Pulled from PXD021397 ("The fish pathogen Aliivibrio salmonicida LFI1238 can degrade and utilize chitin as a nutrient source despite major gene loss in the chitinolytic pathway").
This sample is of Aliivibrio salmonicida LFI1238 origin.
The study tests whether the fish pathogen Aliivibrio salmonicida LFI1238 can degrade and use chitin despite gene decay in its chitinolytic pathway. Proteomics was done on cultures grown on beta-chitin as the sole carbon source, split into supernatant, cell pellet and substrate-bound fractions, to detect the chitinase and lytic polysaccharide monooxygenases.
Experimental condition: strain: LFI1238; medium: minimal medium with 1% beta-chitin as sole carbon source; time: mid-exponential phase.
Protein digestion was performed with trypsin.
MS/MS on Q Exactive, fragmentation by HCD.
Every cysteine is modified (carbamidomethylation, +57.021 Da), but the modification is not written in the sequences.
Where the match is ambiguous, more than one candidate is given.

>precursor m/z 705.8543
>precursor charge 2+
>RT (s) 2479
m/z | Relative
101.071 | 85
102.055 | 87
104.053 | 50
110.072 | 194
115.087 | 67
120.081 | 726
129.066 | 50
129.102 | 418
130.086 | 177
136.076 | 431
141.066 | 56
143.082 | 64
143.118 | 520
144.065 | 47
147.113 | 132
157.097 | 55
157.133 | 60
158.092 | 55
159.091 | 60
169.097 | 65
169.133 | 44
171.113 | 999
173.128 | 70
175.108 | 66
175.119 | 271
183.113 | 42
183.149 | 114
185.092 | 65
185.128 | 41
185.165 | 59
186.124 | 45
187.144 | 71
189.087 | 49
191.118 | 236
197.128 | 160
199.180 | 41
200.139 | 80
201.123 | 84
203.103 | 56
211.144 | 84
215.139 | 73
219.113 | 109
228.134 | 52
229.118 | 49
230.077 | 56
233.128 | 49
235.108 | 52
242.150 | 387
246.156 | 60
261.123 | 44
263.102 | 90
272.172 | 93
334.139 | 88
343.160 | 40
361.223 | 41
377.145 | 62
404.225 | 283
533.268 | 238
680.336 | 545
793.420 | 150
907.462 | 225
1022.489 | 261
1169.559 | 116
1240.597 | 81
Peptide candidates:
#1 VAAFDNLFEGTAR: 99%
Theoretical neutral mass: 1409.6939 Da
Error: +0.1 ppm
Share of listed intensity explained: 64%
Interpreted peaks: 171.113 is b2; 120.081 is immonium F; 680.336 is y6; 143.118 is a2; 242.150 is b3; 404.225 is y4; 175.119 is y1; 1022.489 is y9; 533.268 is y5; 191.118 is internal AF-CO; 907.462 is y8; 793.420 is y7; 1169.559 is y10; 219.113 is internal AF; 263.102 is internal FD; 334.139 is internal AFD; 102.055 is immonium E; 1240.597 is y11; 200.139 is internal NL-CO; 115.087 is internal AA-CO; 143.082 is internal AA; 377.145 is internal FDN; 246.156 is y2; 230.077 is internal DN; 158.092 is y1-NH3; 235.108 is internal FD-CO; 228.134 is internal NL; 343.160 is internal DNL